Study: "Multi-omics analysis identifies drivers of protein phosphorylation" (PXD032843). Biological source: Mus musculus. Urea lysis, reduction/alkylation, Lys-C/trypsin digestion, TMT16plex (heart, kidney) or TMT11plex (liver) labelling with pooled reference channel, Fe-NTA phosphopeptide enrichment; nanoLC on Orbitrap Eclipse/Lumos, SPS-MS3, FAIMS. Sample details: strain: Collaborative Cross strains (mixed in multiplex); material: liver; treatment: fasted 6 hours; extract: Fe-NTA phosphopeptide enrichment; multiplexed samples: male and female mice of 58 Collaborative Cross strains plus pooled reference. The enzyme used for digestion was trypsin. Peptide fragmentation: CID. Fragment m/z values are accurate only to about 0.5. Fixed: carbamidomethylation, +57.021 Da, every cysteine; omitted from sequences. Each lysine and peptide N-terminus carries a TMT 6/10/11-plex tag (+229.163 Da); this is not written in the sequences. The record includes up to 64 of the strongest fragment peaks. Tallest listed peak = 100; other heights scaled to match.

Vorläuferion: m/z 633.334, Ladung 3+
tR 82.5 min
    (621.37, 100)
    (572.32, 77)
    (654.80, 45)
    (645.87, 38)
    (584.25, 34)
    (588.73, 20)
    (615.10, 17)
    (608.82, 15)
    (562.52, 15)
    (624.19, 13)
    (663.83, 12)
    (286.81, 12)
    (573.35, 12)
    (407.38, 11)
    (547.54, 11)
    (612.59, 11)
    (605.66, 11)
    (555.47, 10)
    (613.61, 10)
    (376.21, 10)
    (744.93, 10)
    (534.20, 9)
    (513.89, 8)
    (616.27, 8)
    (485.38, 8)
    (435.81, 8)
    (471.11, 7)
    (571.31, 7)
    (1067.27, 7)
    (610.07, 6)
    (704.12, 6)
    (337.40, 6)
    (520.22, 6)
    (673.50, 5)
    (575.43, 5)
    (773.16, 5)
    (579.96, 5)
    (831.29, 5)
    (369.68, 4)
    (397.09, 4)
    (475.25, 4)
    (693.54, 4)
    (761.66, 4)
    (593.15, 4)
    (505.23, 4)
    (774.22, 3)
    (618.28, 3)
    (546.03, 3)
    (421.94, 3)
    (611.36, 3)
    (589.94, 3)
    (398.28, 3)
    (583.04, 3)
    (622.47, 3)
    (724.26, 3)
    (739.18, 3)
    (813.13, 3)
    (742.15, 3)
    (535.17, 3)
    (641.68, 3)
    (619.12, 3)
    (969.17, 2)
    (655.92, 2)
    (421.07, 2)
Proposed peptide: S[+79.9663]PPLS[+79.9663]PVGTTPVK
Conf.: 0.98
Could also be: none close
Modifications: phosphorylation on S1 and phosphorylation on S5
Theoretical neutral mass: 1896.9769 Da
Organism: Mus musculus
What each peak is:
m/z 286.81: y3 2+
m/z 376.21: y1
m/z 397.09: b1
m/z 407.38: y6-H2O 2+
m/z 435.81: b6-H3PO4 2+
m/z 475.25: y2
m/z 513.89: b8-H3PO4 2+
m/z 534.20: b7 2+
m/z 555.47: y3-NH3
m/z 572.32: y3
m/z 573.35: y3 isotope
m/z 588.73: y9-H2O 2+
m/z 605.66: y10-H3PO4 2+
m/z 615.10: b10-H3PO4 2+
m/z 654.80: y10 2+ or b10-H2O 2+
m/z 663.83: b10 2+ or b11-H3PO4 2+
m/z 673.50: y4